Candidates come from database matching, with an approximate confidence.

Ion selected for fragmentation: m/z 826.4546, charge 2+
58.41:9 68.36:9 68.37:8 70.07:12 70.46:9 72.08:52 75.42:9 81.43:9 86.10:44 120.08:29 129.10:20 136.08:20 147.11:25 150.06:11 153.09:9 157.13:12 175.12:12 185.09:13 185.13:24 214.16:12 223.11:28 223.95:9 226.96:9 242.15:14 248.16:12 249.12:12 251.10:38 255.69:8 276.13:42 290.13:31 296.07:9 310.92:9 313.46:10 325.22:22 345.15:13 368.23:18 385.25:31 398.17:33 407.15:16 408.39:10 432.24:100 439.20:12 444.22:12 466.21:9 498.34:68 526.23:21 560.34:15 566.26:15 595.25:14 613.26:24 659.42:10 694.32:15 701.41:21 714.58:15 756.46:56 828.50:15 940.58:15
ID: SYFQSVLAPVKPSTK
Confidence in the match: 0.99
Competing matches: n/a
Calculated monoisotopic mass: 1650.8981 Da
Precursor mass error: -2.1 ppm
Backbone bonds with an ion: 10 of 14
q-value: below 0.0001
Protein match: 2',3'-cyclic-nucleotide 3'-phosphodiesterase (CNAG_00933, J9VP34)
Residues: 135-149
Protein's organism: Cryptococcus neoformans
Precursor neutral mass: 1650.895 Da
Order not fixed by the main ion series: S1-Y2, L7-A8, P9-V10, P12-S13
Peak labels: P immonium (70.07), V immonium (72.08), L/I immonium (86.10), F immonium (120.08), y1-18 (129.10), Y immonium (136.08), y1 (147.11), internal LA-28 (157.13), internal PS (185.09), internal LA (185.13), a2 (223.11), y2 (248.16), b2 (251.10), internal FQ (276.13), internal PVK (325.22), b3 (398.17), y4 (432.24), internal YFQ (439.20), b4 (526.23), y5 (560.34), b5-18 (595.25), b5 (613.26), b6-18 (694.32), y13^2+ (701.41), y7 (756.46), y9 (940.58)

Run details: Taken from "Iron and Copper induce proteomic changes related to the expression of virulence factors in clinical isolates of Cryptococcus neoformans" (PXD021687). Sample origin: Cryptococcus neoformans VNI. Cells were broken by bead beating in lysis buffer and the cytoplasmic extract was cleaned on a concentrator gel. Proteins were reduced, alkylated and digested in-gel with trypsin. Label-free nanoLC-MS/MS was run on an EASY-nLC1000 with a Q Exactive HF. Experimental condition: strain: clinical isolate 2807 (VNI); material: cytoplasmic protein extract of yeast cells; medium: minimal medium. enzyme=trypsin. MS used: Q Exactive HF.